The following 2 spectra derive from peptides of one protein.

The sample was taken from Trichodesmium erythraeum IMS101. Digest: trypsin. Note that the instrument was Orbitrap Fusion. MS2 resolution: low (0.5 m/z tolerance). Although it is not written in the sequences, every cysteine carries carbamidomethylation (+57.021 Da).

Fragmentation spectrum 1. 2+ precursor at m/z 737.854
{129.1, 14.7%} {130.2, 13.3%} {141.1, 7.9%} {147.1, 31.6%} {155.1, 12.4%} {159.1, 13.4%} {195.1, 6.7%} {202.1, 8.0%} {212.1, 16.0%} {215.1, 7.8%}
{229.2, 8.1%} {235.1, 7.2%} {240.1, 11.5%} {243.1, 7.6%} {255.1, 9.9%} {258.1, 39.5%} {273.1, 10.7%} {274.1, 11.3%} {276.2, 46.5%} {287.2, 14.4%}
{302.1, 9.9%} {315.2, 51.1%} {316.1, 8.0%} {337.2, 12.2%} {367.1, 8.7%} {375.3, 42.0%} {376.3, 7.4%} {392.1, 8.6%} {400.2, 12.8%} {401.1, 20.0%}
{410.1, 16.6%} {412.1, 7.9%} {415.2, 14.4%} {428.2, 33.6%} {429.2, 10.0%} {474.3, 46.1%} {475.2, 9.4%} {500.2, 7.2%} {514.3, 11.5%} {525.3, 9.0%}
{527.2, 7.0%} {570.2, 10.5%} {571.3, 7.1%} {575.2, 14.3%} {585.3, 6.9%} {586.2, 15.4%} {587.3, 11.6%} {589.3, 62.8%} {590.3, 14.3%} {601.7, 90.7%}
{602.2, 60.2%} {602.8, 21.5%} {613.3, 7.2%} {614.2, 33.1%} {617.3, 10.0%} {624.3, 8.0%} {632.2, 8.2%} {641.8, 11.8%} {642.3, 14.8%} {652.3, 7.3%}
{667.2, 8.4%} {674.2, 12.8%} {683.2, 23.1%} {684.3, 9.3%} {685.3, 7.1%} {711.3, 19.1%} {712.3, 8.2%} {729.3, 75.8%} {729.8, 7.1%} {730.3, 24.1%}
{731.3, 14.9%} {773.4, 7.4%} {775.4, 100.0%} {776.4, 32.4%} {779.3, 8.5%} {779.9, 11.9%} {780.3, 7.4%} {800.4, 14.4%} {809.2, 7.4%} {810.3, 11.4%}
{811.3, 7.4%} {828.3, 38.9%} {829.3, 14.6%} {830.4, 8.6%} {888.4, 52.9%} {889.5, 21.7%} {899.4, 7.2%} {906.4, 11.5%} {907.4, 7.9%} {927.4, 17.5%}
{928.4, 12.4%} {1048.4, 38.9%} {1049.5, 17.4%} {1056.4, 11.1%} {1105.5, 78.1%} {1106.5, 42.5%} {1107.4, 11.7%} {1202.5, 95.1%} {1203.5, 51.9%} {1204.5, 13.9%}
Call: ASNPGCLWDVVEK, probability 0.99
Assignments: 129.1: y1-18, 141.1: b2-18, 147.1: y1, 255.1: b3-18, 258.1: y2-18, 273.1: b3, 276.2: y2, 375.3: y3, 376.3: y3 13C, 410.1: b5-17, 474.3: y4, 475.2: y4 13C, 570.2: b6-17, 589.3: y5, 590.3: y5 13C, 601.7: y10(2+), 683.2: b7-17, 684.3: b7-17 13C, 729.3: prec-18(2+), 775.4: y6, 776.4: y6 13C, 888.4: y7, 889.5: y7 13C, 1048.4: y8, 1049.5: y8 13C, 1105.5: y9, 1106.5: y9 13C, 1202.5: y10, 1203.5: y10 13C

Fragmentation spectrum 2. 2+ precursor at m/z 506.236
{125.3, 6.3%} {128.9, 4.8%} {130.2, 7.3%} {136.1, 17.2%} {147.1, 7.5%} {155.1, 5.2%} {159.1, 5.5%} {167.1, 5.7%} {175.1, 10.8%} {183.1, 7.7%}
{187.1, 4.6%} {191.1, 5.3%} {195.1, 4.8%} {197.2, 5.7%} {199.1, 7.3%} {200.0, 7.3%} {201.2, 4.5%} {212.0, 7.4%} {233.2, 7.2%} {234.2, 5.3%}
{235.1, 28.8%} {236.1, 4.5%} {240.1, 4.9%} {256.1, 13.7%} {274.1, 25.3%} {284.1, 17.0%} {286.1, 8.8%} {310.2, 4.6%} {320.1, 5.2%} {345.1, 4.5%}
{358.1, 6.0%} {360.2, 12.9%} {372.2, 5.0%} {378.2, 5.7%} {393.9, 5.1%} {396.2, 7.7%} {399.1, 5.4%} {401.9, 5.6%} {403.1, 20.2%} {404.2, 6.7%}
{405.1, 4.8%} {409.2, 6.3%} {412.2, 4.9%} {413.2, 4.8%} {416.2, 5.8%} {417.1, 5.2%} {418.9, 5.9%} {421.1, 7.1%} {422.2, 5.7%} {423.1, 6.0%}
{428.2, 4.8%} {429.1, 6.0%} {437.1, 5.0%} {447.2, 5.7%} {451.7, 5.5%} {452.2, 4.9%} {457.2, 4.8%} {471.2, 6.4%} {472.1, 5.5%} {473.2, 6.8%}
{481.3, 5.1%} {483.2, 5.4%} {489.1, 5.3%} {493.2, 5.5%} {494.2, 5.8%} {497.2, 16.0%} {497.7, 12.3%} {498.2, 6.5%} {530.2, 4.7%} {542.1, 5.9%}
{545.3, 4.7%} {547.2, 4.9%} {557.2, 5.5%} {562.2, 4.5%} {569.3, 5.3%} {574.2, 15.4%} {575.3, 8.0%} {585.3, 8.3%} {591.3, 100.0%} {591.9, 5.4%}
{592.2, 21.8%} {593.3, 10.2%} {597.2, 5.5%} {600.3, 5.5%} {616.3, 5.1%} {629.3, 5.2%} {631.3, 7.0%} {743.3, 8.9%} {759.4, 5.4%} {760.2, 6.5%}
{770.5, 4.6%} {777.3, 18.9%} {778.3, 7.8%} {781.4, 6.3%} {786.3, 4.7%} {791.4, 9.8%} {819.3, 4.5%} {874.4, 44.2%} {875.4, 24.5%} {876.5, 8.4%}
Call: HPWPGMMR, probability 0.99
Assignments: 159.1: Imm-W, 175.1: y1, 235.1: b2, 403.1: b3-18, 404.2: b3-18 13C, 437.1: y3, 494.2: y4, 497.2: prec-18(2+), 574.2: y5-17, 575.3: b5, 591.3: y5, 777.3: y6, 778.3: y6 13C, 819.3: b7-18, 874.4: y7, 875.4: y7 13C

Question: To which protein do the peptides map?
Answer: Acetyl-coenzyme A synthetase (acsA, Q112I3).

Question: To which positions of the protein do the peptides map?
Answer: ASNPGCLWDVVEK (342-354), HPWPGMMR (474-481).

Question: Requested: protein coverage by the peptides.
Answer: Together they cover 21 out of 655 residues (3%).